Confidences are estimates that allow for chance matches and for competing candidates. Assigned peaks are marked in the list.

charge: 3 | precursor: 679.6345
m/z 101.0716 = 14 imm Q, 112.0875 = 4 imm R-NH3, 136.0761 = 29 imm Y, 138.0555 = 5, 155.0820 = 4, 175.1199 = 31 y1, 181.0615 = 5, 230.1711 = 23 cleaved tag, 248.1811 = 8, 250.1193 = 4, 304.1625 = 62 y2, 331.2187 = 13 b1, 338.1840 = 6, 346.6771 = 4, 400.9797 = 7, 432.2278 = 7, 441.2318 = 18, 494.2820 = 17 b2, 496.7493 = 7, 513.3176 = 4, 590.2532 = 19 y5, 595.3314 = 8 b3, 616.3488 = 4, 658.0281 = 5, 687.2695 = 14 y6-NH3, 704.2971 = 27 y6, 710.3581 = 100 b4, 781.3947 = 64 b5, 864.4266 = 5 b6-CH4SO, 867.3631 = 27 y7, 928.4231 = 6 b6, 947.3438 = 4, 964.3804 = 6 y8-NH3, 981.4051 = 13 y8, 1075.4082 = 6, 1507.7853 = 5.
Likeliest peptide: [+229.1629]-TYTDAM[+15.9949]QNYNGNDER (prob. 99%)
Formula: C80[13C]4H126N23[15N]O33S
Calculated monoisotopic mass: 2035.8744 Da
Taxon: Mus musculus

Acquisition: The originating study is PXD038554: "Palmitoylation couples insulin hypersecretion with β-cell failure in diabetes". In terms of species, the sample is from Mus musculus. Islet lysates blocked with MMTS, palmitoylated proteins captured on thiopropyl-sepharose with hydroxylamine cleavage (acyl-RAC), trypsin digested, TMT10plex labelled, nano-LC-MS/MS on Q Exactive HF. Recorded for this sample: material: pancreatic islets; extract: acyl-RAC palmitoylated protein enrichment. The digestion used trypsin. Measurements were performed with Q Exactive HF as the instrument.